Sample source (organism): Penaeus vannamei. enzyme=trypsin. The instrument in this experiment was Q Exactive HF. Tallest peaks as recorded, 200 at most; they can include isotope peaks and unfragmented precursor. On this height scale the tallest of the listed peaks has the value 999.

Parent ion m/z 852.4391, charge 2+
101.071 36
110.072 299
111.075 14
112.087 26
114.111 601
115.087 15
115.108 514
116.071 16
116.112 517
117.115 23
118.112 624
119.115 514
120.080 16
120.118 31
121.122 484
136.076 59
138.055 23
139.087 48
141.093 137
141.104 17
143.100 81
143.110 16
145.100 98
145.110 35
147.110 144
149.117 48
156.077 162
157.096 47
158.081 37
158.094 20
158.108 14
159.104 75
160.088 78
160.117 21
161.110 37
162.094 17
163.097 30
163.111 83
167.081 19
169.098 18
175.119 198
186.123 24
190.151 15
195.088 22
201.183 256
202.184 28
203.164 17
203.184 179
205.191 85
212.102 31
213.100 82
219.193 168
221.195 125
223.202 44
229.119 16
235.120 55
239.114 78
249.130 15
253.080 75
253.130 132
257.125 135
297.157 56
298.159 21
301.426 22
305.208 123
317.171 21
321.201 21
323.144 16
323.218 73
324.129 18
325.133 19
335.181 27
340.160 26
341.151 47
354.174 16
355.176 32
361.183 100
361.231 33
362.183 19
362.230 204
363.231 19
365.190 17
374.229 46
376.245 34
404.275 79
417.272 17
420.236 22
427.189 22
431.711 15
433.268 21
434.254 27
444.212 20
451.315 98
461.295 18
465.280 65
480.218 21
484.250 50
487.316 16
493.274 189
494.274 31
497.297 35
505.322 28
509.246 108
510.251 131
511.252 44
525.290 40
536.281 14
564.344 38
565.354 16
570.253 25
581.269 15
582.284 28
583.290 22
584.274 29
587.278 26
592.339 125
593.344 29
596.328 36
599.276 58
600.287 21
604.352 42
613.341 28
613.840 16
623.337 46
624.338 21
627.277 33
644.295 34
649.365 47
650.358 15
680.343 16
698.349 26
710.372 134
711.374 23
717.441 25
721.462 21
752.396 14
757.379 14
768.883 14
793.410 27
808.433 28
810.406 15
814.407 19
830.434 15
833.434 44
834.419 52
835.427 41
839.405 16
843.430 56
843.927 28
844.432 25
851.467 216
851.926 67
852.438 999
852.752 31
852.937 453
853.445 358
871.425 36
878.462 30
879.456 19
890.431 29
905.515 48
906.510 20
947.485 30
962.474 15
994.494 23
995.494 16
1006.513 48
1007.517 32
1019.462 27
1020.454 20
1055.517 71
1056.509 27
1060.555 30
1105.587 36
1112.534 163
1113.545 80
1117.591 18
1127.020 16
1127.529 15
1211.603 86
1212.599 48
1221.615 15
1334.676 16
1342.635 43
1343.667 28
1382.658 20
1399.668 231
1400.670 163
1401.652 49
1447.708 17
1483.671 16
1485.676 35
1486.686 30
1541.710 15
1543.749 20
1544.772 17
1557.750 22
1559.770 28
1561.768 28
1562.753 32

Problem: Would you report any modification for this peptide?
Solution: The answer is yes: an iTRAQ 8-plex tag on the N-terminus and deamidation on Q12.

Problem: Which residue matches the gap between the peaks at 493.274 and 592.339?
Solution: The difference is 99.065, which corresponds to valine (V), residue mass 99.068.

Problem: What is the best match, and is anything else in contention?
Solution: [+304.2054]-GMVGPSGGLGPQ[+0.9840]GER
Confidence: very high, 98%
Other possibilities: none in contention

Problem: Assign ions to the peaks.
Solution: 112.087 immonium R-NH3; 114.111 reporter; 115.108 reporter; 116.112 reporter; 117.115 reporter; 118.112 reporter; 119.115 reporter; 120.118 reporter; 121.122 reporter; 158.094 y1-NH3; 175.119 y1; 361.183 y3; 362.183 y3 M+1; 362.230 b1; 363.231 b1 M+1; 465.280 a2; 493.274 b2; 494.274 b2 M+1; 564.344 a3; 570.253 y5-NH3; 587.278 y5; 592.339 b3; 593.344 b3 M+1; 627.277 y6-NH3; 644.295 y6; 649.365 b4; 757.379 y7; 814.407 y8; 833.434 b6; 843.430 precursor-H2O++; 843.927 precursor-H2O++ M+1; 844.432 precursor-H2O++ M+2; 852.438 precursor++; 852.937 precursor++ M+1; 853.445 precursor++ M+2; 871.425 y9; 947.485 b8; 1055.517 y11; 1060.555 b9; 1112.534 y12; 1113.545 y12 M+1; 1117.591 b10; 1211.603 y13; 1212.599 y13 M+1; 1342.635 y14; 1343.667 b12

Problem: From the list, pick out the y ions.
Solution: y1, y3, y5, y6, y7, y8, y9, y11, y12, y13 and y14.